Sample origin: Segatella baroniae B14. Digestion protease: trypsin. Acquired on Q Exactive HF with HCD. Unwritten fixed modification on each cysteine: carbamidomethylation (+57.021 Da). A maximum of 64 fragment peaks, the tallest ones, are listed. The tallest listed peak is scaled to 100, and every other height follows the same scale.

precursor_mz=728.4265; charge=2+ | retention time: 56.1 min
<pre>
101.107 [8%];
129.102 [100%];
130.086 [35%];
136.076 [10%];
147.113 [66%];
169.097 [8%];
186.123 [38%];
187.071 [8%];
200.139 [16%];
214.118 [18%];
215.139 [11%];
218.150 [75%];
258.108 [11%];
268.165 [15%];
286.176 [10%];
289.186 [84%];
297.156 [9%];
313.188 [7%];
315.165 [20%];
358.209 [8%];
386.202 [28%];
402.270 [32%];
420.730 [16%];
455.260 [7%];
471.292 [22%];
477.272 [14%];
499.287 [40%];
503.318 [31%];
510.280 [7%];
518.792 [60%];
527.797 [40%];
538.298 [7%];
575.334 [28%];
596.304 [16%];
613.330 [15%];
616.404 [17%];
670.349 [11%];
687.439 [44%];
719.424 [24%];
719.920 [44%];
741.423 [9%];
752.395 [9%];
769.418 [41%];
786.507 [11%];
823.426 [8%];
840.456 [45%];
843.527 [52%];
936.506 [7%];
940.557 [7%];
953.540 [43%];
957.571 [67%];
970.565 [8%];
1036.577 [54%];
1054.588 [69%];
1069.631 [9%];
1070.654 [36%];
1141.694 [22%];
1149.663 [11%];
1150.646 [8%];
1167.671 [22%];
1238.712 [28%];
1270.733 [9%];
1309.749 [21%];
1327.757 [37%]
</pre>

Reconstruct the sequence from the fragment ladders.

The 2+ precursor ion, m/z 728.4265, has neutral mass 1454.838 Da.

y ladder (C-terminus first), start = water + proton (19.018):
y1 147.113: +128.095 = K
y2 218.150: +71.037 = A
y3 289.186: +71.036 = A
y4 402.270: +113.084 = L/I
y5 503.318: +101.048 = T
y6 616.404: +113.086 = L/I
y7 687.439: +71.035 = A
y8 786.507: +99.068 = V
y9 843.527: +57.020 = G
y10 957.571: +114.044 = N
y11 1070.654: +113.083 = L/I
y12 1141.694: +71.040 = A
y13 1270.733: +129.039 = E
y14 1327.757: +57.024 = G
Beyond the last y ion, up to the whole peptide (MH+): 128.09 = K

The b ions, taken from the N-terminus, build up from a proton (1.007):
b2 186.123: +185.116 = a gap, perhaps G + K
b3 315.165: +129.042 = E
b4 386.202: +71.037 = A
b5 499.287: +113.085 = L/I
b6 613.330: +114.043 = N
b7 670.349: +57.019 = G
b8 769.418: +99.069 = V
b9 840.456: +71.038 = A
b10 953.540: +113.084 = L/I
b11 1054.588: +101.048 = T
b12 1167.671: +113.083 = L/I
b13 1238.712: +71.041 = A
b14 1309.749: +71.037 = A
Last b ion to whole peptide (MH+, less water): 128.09 = K

Record: peptide KGEALNGVALTIAAK, matched; mass 1454.846 Da, calculated. The ladders do not distinguish L from I.

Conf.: 99%
Annotation: 101.11 [a1+] | 129.10 [y1-H2O+] | 130.09 [y1-NH3+] | 147.11 [y1+] | 169.10 [b2-NH3+] | 186.12 [b2+] | 187.07 [int. GE] | 200.14 [y2-H2O+] | 215.14 [int. LT] | 218.15 [y2+] | 258.11 [int. GEA] | 268.17 [int. ALT-H2O] | 286.18 [int. ALT] | 289.19 [y3+] | 297.16 [b3-H2O+] | 315.17 [b3+] | 358.21 [a4+] | 386.20 [b4+] | 402.27 [y4+] | 420.73 [b9++] | 471.29 [a5+] | 477.27 [b10++] | 499.29 [b5+] | 503.32 [y5+] | 518.79 [b11-H2O++] | 527.80 [b11++] | 575.33 [b12-H2O++] | 596.30 [b6-NH3+] | 613.33 [b6+] | 616.40 [y6+] | 670.35 [b7+] | 687.44 [y7+] | 719.42 [precursor-H2O++] | 719.92 [precursor-NH3++] | 741.42 [a8+] | 752.40 [b8-NH3+] | 769.42 [b8+] | 786.51 [y8+] | 823.43 [b9-NH3+] | 840.46 [b9+] | 843.53 [y9+] | 936.51 [b10-NH3+] | 953.54 [b10+] | 957.57 [y10+] | 1036.58 [b11-H2O+] | 1054.59 [b11+] | 1070.65 [y11+] | 1141.69 [y12+] | 1149.66 [b12-H2O+] | 1150.65 [b12-NH3+] | 1167.67 [b12+] | 1238.71 [b13+] | 1270.73 [y13+] | 1309.75 [b14+] | 1327.76 [y14+]